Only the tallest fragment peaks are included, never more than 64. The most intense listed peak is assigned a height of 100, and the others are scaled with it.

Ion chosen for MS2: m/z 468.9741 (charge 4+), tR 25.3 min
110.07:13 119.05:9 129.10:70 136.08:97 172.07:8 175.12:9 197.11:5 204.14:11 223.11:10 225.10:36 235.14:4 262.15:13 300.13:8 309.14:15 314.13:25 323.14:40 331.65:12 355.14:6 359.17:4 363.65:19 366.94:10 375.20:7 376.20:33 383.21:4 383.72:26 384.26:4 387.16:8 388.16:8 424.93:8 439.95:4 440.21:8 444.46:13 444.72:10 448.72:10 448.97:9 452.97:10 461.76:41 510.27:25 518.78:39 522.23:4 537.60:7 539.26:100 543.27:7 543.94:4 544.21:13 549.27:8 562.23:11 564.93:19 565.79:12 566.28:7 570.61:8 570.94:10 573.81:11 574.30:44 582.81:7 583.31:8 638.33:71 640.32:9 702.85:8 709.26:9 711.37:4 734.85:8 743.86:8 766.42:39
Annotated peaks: {"y1": 175.12, "y2": 262.15, "y3": 376.20, "y4": 539.26, "y5": 638.33, "y6": 766.42, "y6^2+": 383.72, "y8^2+": 461.76, "y9^2+": 518.78, "y10^2+": 582.81, "y15^3+": 570.61, "b3": 388.16, "b5": 562.23, "b6": 709.26, "b6^2+": 355.14, "y3-NH3": 359.17, "y4-NH3": 522.23, "y6-NH3^2+": 375.20, "y9-NH3^2+": 510.27, "y10-H2O^2+": 573.81, "y10-NH3^2+": 574.30, "y13-NH3^2+": 734.85, "a2": 223.11, "precursor-CH4SO^4+": 452.97, "internal NG": 172.07, "internal SH-CO": 197.11, "internal SH": 225.10, "internal QNG": 300.13, "internal GVKV": 384.26, "imm(H)": 110.07, "imm(Y)": 136.08, "y15^3+ 13C": 570.94, "y10^2+ 13C": 583.31}
Likeliest peptide: YSHSSM(ox)QNGVKVYNSR
Posterior probability: 99%
PTMs: oxidation on M6 | Chemical formula: C78H121N25O27S | Monoisotopic mass: 1871.8584 Da | Precursor error: +4.7 ppm | Matched intensity: 65% | Bond coverage: 12 of 15 | Source protein: Sister chromatid cohesion protein DCC1 (DSCC1, Q9BVC3) | Measured neutral mass: 1871.867 Da

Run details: Sample from Homo sapiens. The protease used was trypsin. Which fragmentation method? HCD.